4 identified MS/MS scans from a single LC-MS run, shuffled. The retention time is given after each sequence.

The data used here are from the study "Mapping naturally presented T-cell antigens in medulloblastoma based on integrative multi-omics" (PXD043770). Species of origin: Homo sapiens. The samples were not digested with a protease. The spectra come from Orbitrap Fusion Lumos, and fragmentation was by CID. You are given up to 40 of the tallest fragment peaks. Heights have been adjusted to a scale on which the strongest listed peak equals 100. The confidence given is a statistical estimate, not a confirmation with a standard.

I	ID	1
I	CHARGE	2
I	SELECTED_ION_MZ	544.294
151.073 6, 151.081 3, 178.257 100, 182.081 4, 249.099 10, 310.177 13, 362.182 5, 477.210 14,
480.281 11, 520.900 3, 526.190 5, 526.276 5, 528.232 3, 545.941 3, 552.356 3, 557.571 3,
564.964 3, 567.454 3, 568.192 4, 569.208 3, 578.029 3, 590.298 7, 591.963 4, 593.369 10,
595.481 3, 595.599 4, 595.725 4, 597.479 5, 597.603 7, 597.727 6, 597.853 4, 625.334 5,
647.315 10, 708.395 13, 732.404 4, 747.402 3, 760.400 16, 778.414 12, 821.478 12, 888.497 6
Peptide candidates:
1) EHIDLGIKY (99%)
Peak annotations: 182.08 [y1]; 249.10 [b2-18]; 310.18 [y2]; 362.18 [b3-18]; 477.21 [b4-18]; 480.28 [y4]; 590.30 [b5-18]; 593.37 [y5]; 647.32 [b6-18]; 708.40 [y6]; 760.40 [b7-18]; 778.41 [b7]; 821.48 [y7]; 888.50 [b8-18]
Elution time: 49.1 minutes

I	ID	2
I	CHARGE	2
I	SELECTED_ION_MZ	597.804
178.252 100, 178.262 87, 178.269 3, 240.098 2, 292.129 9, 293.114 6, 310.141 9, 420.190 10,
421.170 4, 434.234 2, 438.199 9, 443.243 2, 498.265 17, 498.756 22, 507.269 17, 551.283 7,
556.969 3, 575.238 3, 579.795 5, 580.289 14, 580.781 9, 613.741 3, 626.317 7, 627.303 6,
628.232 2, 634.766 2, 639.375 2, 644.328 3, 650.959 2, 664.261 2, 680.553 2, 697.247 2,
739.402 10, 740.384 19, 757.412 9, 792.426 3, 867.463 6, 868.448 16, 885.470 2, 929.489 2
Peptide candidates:
1) QHHQIIQQY (99%)
Peak annotations: 292.13 [y2-18]; 293.11 [y2-17]; 310.14 [y2]; 420.19 [y3-18]; 421.17 [y3-17]; 434.23 [b7-18^2]; 438.20 [y3]; 443.24 [b7^2]; 498.27 [b8-18^2]; 498.76 [b8-17^2]; 507.27 [b8^2]; 551.28 [y4]; 626.32 [b5-18]; 627.30 [b5-17]; 644.33 [b5]; 739.40 [b6-18]; 740.38 [b6-17]; 757.41 [b6]; 792.43 [y6]; 867.46 [b7-18]; 868.45 [b7-17]; 885.47 [b7]; 929.49 [y7]
Elution time: 26.9 minutes

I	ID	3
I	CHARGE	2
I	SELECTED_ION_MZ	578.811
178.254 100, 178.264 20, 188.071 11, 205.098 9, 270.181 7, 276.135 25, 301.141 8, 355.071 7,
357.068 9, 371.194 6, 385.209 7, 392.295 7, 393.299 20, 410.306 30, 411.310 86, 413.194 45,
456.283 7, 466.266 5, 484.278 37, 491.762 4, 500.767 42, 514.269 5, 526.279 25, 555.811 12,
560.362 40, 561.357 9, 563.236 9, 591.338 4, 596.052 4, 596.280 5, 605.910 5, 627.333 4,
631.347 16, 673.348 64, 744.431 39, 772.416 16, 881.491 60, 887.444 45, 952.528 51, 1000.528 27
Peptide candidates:
1) GVIDVFLHAW (99%)
Peak annotations: 205.10 [y1]; 270.18 [b3]; 276.14 [y2]; 385.21 [b4]; 413.19 [y3]; 456.28 [a5]; 466.27 [b5-18]; 484.28 [b5]; 491.76 [y8-18^2]; 500.77 [y8^2]; 526.28 [y4]; 631.35 [b6]; 673.35 [y5]; 744.43 [b7]; 772.42 [y6]; 881.49 [b8]; 887.44 [y7]; 952.53 [b9]; 1000.53 [y8]
Elution time: 93.0 minutes

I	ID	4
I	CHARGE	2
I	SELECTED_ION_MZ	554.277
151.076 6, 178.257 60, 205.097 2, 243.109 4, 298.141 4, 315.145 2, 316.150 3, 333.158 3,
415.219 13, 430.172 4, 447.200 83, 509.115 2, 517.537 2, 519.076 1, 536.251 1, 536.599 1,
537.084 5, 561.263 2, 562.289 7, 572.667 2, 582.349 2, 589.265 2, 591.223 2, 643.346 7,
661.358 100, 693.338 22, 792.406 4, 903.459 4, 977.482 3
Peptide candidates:
1) DTVVFVNQW (99%)
Peak annotations: 205.10 [y1]; 243.11 [int(NQ)]; 298.14 [b3-18]; 315.15 [y2-18]; 316.15 [b3]; 333.16 [y2]; 415.22 [b4]; 430.17 [y3-17]; 447.20 [y3]; 562.29 [b5]; 643.35 [b6-18]; 661.36 [b6]; 693.34 [y5]; 792.41 [y6]; 903.46 [b8]
Elution time: 78.4 minutes